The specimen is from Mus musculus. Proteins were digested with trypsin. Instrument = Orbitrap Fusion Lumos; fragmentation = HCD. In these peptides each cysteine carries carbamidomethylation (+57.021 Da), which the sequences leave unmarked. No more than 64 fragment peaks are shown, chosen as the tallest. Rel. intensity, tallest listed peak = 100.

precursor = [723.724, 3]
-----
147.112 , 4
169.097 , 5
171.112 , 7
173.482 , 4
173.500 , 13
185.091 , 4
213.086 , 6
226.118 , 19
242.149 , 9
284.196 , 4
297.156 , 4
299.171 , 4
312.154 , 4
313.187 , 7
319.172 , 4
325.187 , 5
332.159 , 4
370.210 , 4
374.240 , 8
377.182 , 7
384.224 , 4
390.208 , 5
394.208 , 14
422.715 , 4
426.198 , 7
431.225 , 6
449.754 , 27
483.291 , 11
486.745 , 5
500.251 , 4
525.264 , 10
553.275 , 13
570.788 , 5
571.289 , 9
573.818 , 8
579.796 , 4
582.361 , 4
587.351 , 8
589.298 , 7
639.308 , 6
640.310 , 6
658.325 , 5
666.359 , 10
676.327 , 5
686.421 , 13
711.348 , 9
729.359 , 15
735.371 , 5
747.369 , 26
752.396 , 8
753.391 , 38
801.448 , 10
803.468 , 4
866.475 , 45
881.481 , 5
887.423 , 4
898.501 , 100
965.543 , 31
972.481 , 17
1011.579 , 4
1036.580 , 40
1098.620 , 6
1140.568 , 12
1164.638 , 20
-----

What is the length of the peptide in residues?
Number of residues: 21.

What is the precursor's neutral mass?
Subtract 1.00728 from the m/z and multiply the result by 3: 2168.150 Da.

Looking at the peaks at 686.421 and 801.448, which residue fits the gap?
The match is aspartate (D): gap 115.027, residue mass 115.027.

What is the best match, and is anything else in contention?
APSFSVSAPQVSIPDVNVNLK 0.99

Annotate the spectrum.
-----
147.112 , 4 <y1>
169.097 , 5 <b2>
171.112 , 7 <unassigned>
173.482 , 4 <unassigned>
173.500 , 13 <unassigned>
185.091 , 4 <unassigned>
213.086 , 6 <unassigned>
226.118 , 19 <unassigned>
242.149 , 9 <unassigned>
284.196 , 4 <unassigned>
297.156 , 4 <internal-APQ>
299.171 , 4 <unassigned>
312.154 , 4 <internal-PDV>
313.187 , 7 <internal-VNV>
319.172 , 4 <unassigned>
325.187 , 5 <internal-PQV>
332.159 , 4 <internal-PSF>
370.210 , 4 <unassigned>
374.240 , 8 <y3>
377.182 , 7 <unassigned>
384.224 , 4 <unassigned>
390.208 , 5 <unassigned>
394.208 , 14 <unassigned>
422.715 , 4 <unassigned>
426.198 , 7 <internal-PDVN>
431.225 , 6 <unassigned>
449.754 , 27 <y8(2+)>
483.291 , 11 <unassigned>
486.745 , 5 <unassigned>
500.251 , 4 <unassigned>
525.264 , 10 <internal-PDVNV>
553.275 , 13 <unassigned>
570.788 , 5 <unassigned>
571.289 , 9 <b6-H2O>
573.818 , 8 <unassigned>
579.796 , 4 <unassigned>
582.361 , 4 <unassigned>
587.351 , 8 <y5>
589.298 , 7 <b6>
639.308 , 6 <internal-PDVNVN>
640.310 , 6 <unassigned>
658.325 , 5 <b7-H2O>
666.359 , 10 <unassigned>
676.327 , 5 <b7>
686.421 , 13 <y6>
711.348 , 9 <unassigned>
729.359 , 15 <b8-H2O>
735.371 , 5 <unassigned>
747.369 , 26 <b8>
752.396 , 8 <unassigned>
753.391 , 38 <unassigned>
801.448 , 10 <y7>
803.468 , 4 <unassigned>
866.475 , 45 <unassigned>
881.481 , 5 <y8-NH3>
887.423 , 4 <unassigned>
898.501 , 100 <y8>
965.543 , 31 <unassigned>
972.481 , 17 <b10>
1011.579 , 4 <y9>
1036.580 , 40 <unassigned>
1098.620 , 6 <y10>
1140.568 , 12 <b12-H2O>
1164.638 , 20 <unassigned>
-----